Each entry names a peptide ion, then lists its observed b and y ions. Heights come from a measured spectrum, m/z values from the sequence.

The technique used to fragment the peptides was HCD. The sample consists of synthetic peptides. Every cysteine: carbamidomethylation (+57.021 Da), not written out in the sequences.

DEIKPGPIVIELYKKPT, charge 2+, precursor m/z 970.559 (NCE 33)
217.118 0.57 y2
245.077 1.00 b2
345.213 0.30 y3
358.161 0.19 b3
473.308 0.05 y4
475.271 0.06 b9^2
486.256 0.02 b4
531.813 0.02 b10^2
583.309 0.07 b5
596.335 0.04 b11^2
636.372 0.03 y5
640.330 0.03 b6
650.897 0.01 y11^2
727.935 0.06 y13^2
749.456 0.03 y6
791.982 0.06 y14^2
848.524 0.02 y15^2
850.467 0.05 b8
862.503 0.20 b15^2
878.498 0.03 y7
911.030 0.01 b16^2
949.535 0.12 b9
991.582 0.02 y8
1062.619 0.04 b10
1191.662 0.07 b11
1304.746 0.06 b12
1357.809 0.02 y12
1454.862 0.13 y13
1467.809 0.03 b13

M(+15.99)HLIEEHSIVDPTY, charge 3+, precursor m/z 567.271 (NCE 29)
182.081 1.00 y1
283.129 0.08 y2
285.102 0.21 b2
380.182 0.04 y3
398.186 0.14 b3
453.711 0.11 b7^2
497.227 0.38 b8^2
511.270 0.05 b4
553.769 0.20 b9^2
603.303 0.13 b10^2
640.312 0.03 b5
651.814 0.07 y11^2
660.816 0.76 b11^2
709.343 0.06 b12^2
759.867 0.03 b13^2
769.355 0.03 b6
906.414 0.02 b7
993.446 0.02 b8
1106.530 0.02 b9
1205.598 0.03 b10
1320.625 0.04 b11

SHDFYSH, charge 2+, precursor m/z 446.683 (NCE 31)
156.077 1.00 y1
225.098 0.98 b2
243.109 0.47 y2
340.125 0.30 b3
403.167 0.28 y6^2
406.172 0.14 y3
487.194 0.11 b4
553.241 0.10 y4
650.257 0.11 b5
668.267 0.25 y5

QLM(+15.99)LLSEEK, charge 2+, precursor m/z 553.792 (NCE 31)
147.113 0.31 y1
242.150 0.09 b2
276.155 0.38 y2
389.185 0.03 b3
405.198 0.11 y3
433.220 0.08 y7^2
492.230 1.00 y4
605.314 0.74 y5
718.398 0.66 y6
865.434 0.42 y7
978.518 0.07 y8

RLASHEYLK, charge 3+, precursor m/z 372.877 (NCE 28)
147.113 0.24 y1
260.197 0.09 y2
270.192 0.04 b2
283.164 0.33 b5^2
341.230 0.08 b3
345.184 0.06 y5^2
347.685 1.00 b6^2
423.260 0.08 y3
428.262 0.30 b4
429.217 0.42 b7^2
485.759 0.06 b8^2
552.303 0.15 y4
565.320 0.17 b5
689.362 0.02 y5
694.363 0.19 b6
847.431 0.01 y7
857.426 0.05 b7